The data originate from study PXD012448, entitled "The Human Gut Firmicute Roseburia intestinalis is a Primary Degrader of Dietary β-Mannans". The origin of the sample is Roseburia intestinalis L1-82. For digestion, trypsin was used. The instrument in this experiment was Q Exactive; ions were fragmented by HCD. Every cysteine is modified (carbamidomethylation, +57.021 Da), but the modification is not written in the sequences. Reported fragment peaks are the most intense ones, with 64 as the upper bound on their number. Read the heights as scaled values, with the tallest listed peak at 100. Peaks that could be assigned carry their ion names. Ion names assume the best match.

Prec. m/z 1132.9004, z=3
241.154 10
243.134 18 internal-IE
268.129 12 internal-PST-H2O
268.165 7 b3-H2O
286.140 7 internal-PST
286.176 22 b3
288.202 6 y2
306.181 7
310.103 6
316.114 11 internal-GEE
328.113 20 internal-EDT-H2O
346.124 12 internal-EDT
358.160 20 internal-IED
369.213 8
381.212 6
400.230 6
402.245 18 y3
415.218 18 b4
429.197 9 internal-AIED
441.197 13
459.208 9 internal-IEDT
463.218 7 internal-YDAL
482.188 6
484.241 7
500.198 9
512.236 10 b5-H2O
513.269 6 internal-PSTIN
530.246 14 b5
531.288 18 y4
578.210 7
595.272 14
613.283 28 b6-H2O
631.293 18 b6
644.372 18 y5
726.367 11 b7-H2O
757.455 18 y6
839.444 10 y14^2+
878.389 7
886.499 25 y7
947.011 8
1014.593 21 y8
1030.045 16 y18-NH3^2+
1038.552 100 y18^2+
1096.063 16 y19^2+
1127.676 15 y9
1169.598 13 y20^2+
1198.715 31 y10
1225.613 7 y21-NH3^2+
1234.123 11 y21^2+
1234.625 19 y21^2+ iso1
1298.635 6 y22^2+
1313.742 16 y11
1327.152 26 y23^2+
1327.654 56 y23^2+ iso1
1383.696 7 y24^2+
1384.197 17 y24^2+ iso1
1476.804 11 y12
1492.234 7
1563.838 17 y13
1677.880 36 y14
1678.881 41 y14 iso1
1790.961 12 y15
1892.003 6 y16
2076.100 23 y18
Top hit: TAIEDTLGEEFDPSTINSYDALKELLENLR
Certainty: 99%
Other candidates: none
Theoretical neutral mass: 3395.6620 Da | Precursor mass error: +5.1 ppm | Backbone bonds with an ion: 25 of 29 | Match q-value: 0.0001 | Source protein: ABC transporter, solute-binding protein (RIL182_04007, C7G9B6) | Residues: 181-210 | Protein's organism: Roseburia intestinalis